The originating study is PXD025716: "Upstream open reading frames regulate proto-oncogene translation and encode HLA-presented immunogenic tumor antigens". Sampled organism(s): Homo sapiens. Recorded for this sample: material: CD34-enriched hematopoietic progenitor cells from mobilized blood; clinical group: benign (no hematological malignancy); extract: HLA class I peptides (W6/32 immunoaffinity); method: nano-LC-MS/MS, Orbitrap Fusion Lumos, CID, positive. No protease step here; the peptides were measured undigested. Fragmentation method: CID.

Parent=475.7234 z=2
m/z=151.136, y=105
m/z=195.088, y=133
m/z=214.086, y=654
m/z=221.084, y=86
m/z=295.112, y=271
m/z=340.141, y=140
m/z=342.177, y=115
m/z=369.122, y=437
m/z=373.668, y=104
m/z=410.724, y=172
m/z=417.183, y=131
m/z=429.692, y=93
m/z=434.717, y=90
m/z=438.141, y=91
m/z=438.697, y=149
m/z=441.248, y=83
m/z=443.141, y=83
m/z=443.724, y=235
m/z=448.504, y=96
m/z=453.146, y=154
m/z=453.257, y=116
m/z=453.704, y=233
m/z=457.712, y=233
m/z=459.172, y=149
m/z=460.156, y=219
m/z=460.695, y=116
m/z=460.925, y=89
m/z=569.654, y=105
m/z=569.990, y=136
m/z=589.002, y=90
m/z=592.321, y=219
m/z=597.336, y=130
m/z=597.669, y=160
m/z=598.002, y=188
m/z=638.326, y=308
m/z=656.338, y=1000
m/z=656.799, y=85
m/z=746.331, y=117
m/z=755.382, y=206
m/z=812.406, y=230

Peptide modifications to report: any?
Yes, this peptide carries oxidation on M2.

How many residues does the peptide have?
Its length is 8 residues.

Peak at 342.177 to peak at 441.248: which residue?
The separation is 99.071, consistent with valine (V) at residue mass 99.068.

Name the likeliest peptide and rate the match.
FM(ox)SQVHSV (confidence 99%)

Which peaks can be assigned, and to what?
295.112 b2 | 342.177 y3 | 373.668 b6 2+ | 417.183 b7 2+ | 441.248 y4 | 443.724 prec-CH4SO 2+ | 638.326 y6-H2O | 656.338 y6 | 746.331 b6

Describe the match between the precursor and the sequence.
The theoretical m/z is 475.7237, which gives an error of -0.5 ppm.

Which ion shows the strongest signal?
It is y6 at m/z 656.338: the last 6 residues (SQVHSV), charge 1+.

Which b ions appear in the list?
b2, b6 and b7.